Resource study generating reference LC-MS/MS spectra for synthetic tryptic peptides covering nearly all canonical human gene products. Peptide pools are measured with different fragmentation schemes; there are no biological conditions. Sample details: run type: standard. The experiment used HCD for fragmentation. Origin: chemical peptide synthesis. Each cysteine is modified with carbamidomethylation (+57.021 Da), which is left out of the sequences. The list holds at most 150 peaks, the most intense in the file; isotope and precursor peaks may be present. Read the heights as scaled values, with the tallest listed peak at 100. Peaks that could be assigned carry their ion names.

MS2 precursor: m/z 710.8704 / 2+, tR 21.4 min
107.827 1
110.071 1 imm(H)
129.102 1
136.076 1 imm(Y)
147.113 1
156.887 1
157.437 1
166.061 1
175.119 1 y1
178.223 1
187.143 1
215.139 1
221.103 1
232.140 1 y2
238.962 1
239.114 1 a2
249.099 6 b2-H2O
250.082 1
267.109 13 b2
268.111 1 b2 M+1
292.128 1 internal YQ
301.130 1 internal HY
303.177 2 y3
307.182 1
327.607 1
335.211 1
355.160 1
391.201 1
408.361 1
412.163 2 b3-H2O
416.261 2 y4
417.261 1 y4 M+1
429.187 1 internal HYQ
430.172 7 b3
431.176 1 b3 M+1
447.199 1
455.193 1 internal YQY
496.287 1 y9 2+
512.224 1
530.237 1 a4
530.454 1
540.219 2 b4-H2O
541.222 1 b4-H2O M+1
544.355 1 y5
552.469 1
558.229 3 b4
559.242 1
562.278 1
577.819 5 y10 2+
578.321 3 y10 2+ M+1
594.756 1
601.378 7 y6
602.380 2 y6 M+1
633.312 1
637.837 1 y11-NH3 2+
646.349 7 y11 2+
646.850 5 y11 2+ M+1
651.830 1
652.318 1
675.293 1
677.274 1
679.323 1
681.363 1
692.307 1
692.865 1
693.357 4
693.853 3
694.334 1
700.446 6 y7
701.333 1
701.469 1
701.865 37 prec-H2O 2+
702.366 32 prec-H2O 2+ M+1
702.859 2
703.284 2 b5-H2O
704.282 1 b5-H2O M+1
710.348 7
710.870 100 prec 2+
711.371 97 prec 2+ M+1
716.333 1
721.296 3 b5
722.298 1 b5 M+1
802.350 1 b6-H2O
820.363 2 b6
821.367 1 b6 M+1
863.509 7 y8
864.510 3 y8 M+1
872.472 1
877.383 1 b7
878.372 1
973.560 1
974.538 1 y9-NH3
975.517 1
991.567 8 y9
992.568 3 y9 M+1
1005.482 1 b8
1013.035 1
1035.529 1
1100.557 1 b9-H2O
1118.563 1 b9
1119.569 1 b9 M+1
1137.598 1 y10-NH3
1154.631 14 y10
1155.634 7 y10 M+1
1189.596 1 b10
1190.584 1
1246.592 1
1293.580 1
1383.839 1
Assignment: EHYQYVGKLAGR
Probability correct: 0.99
PTMs: none | Precursor mass error: +0.2 ppm | Measured neutral mass: 1419.726 Da